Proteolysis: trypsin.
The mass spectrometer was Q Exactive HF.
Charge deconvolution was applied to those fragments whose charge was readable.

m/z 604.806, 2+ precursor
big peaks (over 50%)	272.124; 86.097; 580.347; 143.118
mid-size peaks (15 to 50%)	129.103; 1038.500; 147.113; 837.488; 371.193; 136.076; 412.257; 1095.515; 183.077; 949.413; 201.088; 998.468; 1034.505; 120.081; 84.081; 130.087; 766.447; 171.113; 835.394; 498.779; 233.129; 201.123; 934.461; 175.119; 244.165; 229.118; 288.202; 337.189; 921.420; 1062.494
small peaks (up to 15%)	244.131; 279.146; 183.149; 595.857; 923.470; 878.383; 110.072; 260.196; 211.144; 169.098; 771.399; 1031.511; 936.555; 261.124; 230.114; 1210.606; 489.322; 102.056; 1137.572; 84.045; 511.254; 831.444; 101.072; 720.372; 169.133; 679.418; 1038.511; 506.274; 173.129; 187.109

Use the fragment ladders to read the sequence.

For the precursor at m/z 604.806 in charge state 2+, the neutral mass is 1207.597 Da.

Reading the y ions from the C-terminus, with water plus a proton (19.018) as the start:
y1 175.119: +156.101 = R
y2 288.202: +113.083 = L/I
y4 506.274: +218.072 = possibly A + M(+15.99), or M + S
y6 720.372: +214.098 = possibly D + V
y7 835.394: +115.022 = D
y8 998.468: +163.074 = Y
y9 1095.515: +97.047 = P
The whole peptide (MH+) lies 113.09 above the last y ion, matching L/I

Here is the b series, read from the N-terminus and starting from a proton (1.007):
b2 211.144: +210.137 = possibly L/I + P
b? 921.420: +710.276 = an unassigned stretch
b? 1034.505: +113.085 = L/I
What is left from the last b ion to MH+ less water: 156.09 = R

The steps fix LPYD<gap 214.098><gap 218.072>LR, where a mass stands for residues that they leave open. Any L could be I.

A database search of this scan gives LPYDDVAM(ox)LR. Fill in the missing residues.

214.098 = DV (calculated 214.095)
218.072 = AM(ox) (calculated 218.073)
Calculated mass 1207.591 Da; observed 1207.597 Da.

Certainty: very likely
Explained peaks: 86.097 imm. L/I, 136.076 imm. Y, 175.119 y1, 183.149 a2, 211.144 b2, 288.202 y2, 506.274 y4, 720.372 y6, 771.399 y7-CH4SO, 835.394 y7, 921.420 b8, 934.461 y8-CH4SO, 998.468 y8, 1031.511 y9-CH4SO, 1034.505 b9, 1095.515 y9